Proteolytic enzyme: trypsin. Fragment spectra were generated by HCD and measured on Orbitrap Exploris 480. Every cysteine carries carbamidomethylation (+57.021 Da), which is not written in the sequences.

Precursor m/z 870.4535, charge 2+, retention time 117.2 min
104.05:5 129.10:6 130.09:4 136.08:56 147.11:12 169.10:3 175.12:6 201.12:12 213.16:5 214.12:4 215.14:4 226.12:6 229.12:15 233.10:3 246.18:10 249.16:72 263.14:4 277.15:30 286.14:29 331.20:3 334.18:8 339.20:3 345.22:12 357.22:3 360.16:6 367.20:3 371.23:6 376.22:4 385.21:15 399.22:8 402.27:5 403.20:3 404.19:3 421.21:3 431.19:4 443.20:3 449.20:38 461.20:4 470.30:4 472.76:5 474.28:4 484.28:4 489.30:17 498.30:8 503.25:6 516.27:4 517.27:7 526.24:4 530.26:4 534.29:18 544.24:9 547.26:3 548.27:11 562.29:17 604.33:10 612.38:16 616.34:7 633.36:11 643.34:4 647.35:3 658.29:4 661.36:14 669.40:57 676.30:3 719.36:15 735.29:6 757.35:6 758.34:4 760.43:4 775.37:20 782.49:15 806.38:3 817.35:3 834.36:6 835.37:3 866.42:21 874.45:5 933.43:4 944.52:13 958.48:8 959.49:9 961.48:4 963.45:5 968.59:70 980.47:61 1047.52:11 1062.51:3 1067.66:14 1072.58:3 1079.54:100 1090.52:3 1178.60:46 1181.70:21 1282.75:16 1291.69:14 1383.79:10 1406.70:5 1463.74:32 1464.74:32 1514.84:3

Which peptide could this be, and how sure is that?
YLGDLVVNFDDSGVVK [0.90]

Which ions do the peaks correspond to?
[(129.10, "y1-H2O+"), (130.09, "y1-NH3+"), (136.08, "Y immonium"), (147.11, "y1+"), (201.12, "int(DL-CO)"), (213.16, "int(LV)"), (214.12, "int(VN)"), (229.12, "int(DL)"), (246.18, "y2+"), (249.16, "a2+"), (277.15, "b2+"), (286.14, "int(LGD)"), (334.18, "b3+"), (385.21, "int(GDLV)"), (399.22, "int(LGDL)"), (402.27, "y4+"), (421.21, "a4+"), (431.19, "b4-H2O+"), (449.20, "b4+"), (489.30, "y5+"), (534.29, "a5+"), (562.29, "b5+"), (604.33, "y6+"), (633.36, "a6+"), (643.34, "b6-H2O+"), (661.36, "b6+"), (719.36, "y7+"), (760.43, "b7+"), (866.42, "y8+"), (963.45, "y9-NH3+"), (980.47, "y9+"), (1062.51, "y10-NH3+"), (1079.54, "y10+"), (1178.60, "y11+"), (1291.69, "y12+"), (1406.70, "y13+"), (1463.74, "y14+"), (1464.74, "y14+ iso1")]

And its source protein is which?
5'-nucleotidase (RL4075, Q1MBW9, Rhizobium johnstonii), residues 284 to 299; number of other genes with the same peptide: 16.

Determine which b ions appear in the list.
b2, b3, b4, b5, b6 and b7.